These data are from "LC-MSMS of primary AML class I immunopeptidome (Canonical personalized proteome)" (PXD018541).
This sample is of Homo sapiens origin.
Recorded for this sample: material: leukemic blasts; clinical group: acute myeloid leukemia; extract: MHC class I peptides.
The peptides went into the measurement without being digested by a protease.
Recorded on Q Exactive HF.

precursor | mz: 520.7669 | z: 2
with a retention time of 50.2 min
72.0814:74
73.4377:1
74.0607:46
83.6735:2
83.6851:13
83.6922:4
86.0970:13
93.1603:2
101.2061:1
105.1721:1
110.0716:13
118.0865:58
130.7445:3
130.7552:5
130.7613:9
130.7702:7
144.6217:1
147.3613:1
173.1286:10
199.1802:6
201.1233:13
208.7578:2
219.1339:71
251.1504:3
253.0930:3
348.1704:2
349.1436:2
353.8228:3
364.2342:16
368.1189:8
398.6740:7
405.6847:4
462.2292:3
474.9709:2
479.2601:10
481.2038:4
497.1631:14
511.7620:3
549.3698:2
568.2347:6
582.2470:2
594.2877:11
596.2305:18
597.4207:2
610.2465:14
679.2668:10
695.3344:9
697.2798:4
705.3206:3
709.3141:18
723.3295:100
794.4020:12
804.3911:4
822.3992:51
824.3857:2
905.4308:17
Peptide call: ILHDDEVTV
Confidence: confident, 99%
Modified residues: none
Chemical formula: C45H73N11O17
Theoretical neutral mass: 1039.5186 Da
Bonds covered: 6 of 8
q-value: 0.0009
Protein match: Large ribosomal subunit protein P1 (RPLP1, P05386)
Protein positions: 15-23
Observed mass: 1039.519 Da
Order taken from the database: I1-H3
Peak labels: 72.0814 immonium V, 74.0607 immonium T, 86.0970 immonium L/I, 110.0716 immonium H, 118.0865 y(1), 199.1802 a(2), 201.1233 y(2)-18, 219.1339 y(2), 251.1504 LH internal, 253.0930 HD internal, 364.2342 b(3), 368.1189 HDD internal, 398.6740 y(7)-18^2, 462.2292 b(8)^2, 479.2601 b(4), 481.2038 LHDD internal, 497.1631 HDDE internal, 511.7620 p-18^2, 594.2877 b(5), 695.3344 a(6), 705.3206 b(6)-18, 723.3295 b(6), 794.4020 a(7), 804.3911 b(7)-18, 822.3992 b(7), 905.4308 b(8)-18